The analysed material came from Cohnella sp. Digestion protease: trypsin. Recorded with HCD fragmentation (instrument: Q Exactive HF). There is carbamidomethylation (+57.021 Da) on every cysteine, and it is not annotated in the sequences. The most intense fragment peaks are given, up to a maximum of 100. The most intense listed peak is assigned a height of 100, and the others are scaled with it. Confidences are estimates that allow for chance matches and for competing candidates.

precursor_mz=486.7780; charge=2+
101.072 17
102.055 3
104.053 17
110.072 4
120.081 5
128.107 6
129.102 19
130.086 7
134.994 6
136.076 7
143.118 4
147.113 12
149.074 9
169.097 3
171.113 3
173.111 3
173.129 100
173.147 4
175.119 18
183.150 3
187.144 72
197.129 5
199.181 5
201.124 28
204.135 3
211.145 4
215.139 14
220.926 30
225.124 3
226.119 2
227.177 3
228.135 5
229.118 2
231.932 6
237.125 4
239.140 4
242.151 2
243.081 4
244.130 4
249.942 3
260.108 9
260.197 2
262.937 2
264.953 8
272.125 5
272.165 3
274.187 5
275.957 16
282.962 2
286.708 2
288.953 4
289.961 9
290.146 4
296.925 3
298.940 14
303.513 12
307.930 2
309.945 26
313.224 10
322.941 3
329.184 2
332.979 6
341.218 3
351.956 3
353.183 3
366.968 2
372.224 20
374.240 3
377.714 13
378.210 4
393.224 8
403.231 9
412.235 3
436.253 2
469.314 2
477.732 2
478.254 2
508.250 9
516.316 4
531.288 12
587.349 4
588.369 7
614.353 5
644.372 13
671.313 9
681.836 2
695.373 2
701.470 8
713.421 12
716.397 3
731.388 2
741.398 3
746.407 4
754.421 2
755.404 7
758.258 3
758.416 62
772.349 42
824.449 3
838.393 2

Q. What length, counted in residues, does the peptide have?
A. It has 9 residues.

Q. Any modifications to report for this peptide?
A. Negative.

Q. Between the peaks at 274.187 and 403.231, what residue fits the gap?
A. The residue matching the gap of 129.044 is glutamate (E), residue mass 129.043.

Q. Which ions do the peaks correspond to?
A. 175.12 y1 +R, 274.19 y2 +V, 403.23 y3 +E, 516.32 y4 +L, 587.35 y5 +A, 758.42 y7 +GN, 436.25 y8++ +I, 215.14 b2 +TI, 741.40 y7-NH3, 197.13 b2-H2O, 187.14 a2, 102.06 imm. E

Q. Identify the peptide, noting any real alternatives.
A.
1) TIGNALEVR, 0.95

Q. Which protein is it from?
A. Pyrimidine-nucleoside phosphorylase (KB449_10610, A0ABT6THU9, Cohnella hashimotonis), residues 246 to 254.

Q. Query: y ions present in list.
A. y1, y2, y3, y4, y5, y7 and y8.

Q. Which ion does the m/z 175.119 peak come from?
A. m/z: 175.119 | Ion: y1 | Description: the last residue (R), charge 1+